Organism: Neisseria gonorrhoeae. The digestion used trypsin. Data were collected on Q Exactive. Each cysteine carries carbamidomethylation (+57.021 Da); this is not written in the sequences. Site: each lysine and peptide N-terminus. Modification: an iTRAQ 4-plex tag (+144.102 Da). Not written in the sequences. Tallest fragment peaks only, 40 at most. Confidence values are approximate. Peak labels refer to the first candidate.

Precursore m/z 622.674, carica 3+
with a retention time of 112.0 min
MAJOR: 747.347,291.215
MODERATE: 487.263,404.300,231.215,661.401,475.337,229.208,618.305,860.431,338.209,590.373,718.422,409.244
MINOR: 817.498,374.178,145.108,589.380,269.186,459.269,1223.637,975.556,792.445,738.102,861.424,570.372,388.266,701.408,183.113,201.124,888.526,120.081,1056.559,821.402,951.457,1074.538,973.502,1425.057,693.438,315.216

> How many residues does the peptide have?
14 residues in total.

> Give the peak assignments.
291.215 [y1+], 404.300 [y2+], 475.337 [y3+], 661.401 [y5+], 792.445 [y6+], 374.178 [b2+], 487.263 [b3+], 618.305 [b4+], 747.347 [b5+], 860.431 [b6+], 1056.559 [b8-H2O+], 459.269 [a3+], 145.108 [cleaved tag]

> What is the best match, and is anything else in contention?
DNLMEILTMADALK 99%

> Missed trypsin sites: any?
Count: 0.

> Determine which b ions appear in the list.
b2, b3, b4, b5 and b6.